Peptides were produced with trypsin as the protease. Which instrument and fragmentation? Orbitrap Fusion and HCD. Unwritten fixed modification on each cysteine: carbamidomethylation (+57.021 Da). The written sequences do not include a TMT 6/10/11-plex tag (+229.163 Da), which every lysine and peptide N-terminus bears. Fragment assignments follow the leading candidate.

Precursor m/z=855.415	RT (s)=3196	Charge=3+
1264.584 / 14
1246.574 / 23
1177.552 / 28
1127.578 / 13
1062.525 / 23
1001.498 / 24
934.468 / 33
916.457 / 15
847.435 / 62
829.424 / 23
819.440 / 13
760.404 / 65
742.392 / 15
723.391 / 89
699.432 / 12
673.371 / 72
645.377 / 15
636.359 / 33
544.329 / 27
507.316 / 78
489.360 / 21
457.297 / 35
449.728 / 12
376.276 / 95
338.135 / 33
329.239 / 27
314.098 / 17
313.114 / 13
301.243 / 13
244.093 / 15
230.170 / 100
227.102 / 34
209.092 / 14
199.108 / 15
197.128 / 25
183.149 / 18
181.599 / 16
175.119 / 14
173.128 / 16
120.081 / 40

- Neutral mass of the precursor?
  A neutral mass of 2563.223 Da follows from (m/z − 1.00728) × 3.

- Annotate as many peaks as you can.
  120.081 (immonium F), 230.170 (tag ion), 244.093 (internal-QD), 301.243 (a1+), 329.239 (b1+), 376.276 (y1+), 457.297 (b2+), 507.316 (y2+), 544.329 (b3+), 636.359 (y3+), 645.377 (a4+), 673.371 (b4+), 723.391 (y4+), 742.392 (b5-H2O+), 760.404 (b5+), 819.440 (a6+), 829.424 (b6-H2O+), 847.435 (b6+), 916.457 (b7-H2O+), 934.468 (b7+), 1001.498 (y6+), 1062.525 (b8+), 1177.552 (b9+), 1246.574 (b10-H2O+), 1264.584 (b10+)

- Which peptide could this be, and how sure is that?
  - VQSESSSQDSLDAFMSEMK [99%]

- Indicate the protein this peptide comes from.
  Solute carrier family 4 member 1 adaptor protein (Slc4a1ap, A0A8I6A1K0), residues 472 to 490.